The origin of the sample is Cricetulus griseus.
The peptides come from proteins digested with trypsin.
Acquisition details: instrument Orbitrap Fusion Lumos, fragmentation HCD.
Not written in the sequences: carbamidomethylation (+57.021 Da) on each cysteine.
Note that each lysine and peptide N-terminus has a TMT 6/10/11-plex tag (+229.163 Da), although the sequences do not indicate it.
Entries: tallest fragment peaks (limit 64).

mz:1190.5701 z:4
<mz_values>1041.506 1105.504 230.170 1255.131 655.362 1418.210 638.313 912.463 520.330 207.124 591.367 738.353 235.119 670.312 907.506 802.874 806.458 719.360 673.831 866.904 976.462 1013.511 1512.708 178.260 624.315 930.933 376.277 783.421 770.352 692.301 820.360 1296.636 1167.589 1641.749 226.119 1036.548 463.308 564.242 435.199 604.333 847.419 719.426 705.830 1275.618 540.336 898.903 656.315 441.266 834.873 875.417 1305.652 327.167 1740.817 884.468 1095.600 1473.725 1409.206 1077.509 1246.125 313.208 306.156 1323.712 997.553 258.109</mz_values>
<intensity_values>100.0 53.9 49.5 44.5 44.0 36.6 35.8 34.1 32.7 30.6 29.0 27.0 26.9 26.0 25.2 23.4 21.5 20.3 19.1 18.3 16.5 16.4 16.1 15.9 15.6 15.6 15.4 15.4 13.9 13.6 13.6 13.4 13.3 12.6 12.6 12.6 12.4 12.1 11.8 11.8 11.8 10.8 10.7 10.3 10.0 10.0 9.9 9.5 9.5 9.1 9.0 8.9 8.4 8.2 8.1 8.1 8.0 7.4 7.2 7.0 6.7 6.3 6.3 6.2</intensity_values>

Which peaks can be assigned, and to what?
mz,ion
1041.506,b7-CH4SO
1105.504,b7
230.170,cleaved tag
1255.131,y19^2
655.362,b4-CH4SO
1418.210,y22^2
912.463,b6-CH4SO
520.330,y3
207.124,internal PH-CO
591.367,y4
235.119,internal PH
670.312,b9^2
907.506,y7
806.458,y6
719.360,b4
976.462,b6
1512.708,y12
376.277,y1
783.421,b5-CH4SO
770.352,b11^2
692.301,internal PHAEEQ
1296.636,y10
1167.589,y9
1641.749,y13
226.119,internal QP
1036.548,y8
463.308,y2
564.242,internal PHAEE
435.199,internal EPHA
604.333,b3
847.419,b5
719.426,y5
705.830,b10^2
1275.618,b9-CH4SO
540.336,b3-CH4SO
898.903,b13^2
441.266,b2-CH4SO
834.873,b12^2
1305.652,y20^2
327.167,internal PQT
1740.817,y14
1473.725,y23-NH3^2
1409.206,y22-H2O^2
1077.509,a7
1246.125,y19-H2O^2
306.156,internal PHA
258.109,internal QE

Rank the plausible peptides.
M[Oxidation]QVDQEEPHAEEQQPQTPAENKVESEEMETSQAGSK
Conf.: confident, 99%